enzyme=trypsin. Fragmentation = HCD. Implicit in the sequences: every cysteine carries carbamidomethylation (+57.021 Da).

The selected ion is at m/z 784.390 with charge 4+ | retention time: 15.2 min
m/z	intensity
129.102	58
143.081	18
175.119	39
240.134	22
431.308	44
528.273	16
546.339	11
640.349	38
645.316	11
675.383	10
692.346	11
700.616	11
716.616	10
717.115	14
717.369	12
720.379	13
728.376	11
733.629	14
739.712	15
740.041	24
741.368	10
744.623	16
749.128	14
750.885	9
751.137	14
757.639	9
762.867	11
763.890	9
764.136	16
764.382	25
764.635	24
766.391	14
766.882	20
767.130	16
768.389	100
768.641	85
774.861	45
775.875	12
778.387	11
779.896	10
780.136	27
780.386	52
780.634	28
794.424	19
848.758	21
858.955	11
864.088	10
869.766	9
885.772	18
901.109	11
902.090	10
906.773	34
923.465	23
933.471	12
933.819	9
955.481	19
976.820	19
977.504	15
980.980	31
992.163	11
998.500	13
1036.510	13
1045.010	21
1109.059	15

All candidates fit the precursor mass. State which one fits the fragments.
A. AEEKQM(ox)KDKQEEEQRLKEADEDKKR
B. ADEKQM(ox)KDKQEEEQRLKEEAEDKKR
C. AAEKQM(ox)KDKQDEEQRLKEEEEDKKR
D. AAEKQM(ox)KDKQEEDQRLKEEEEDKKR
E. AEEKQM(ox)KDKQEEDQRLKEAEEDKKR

Option C, AAEKQM(ox)KDKQDEEQRLKEEEEDKKR. Matched b and y ion counts: 6 for A, 5 for B, 17 for C, 14 for D and 6 for E.

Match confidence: 0.99
Fragment matches: y1 (175.119); y3 (431.308); y4 (546.339); y5 (675.383); y7 (933.471); y12²⁺ (794.424); y13²⁺ (858.955); y14²⁺ (923.465); y15²⁺ (980.980); y16²⁺ (1045.010); y17²⁺ (1109.059); y17³⁺ (739.712); y20³⁺ (869.766); y22⁴⁺ (716.616); b2 (143.081); b5 (528.273); b11²⁺ (645.316); b22³⁺ (902.090); y16-NH3²⁺ (1036.510); parent-CH4SO⁴⁺ (768.389); parent-H2O⁴⁺ (779.896); parent-NH3⁴⁺ (780.136); y17³⁺ M+1 (740.041); parent-CH4SO⁴⁺ M+1 (768.641); parent-NH3⁴⁺ M+1 (780.386); parent-NH3⁴⁺ M+2 (780.634)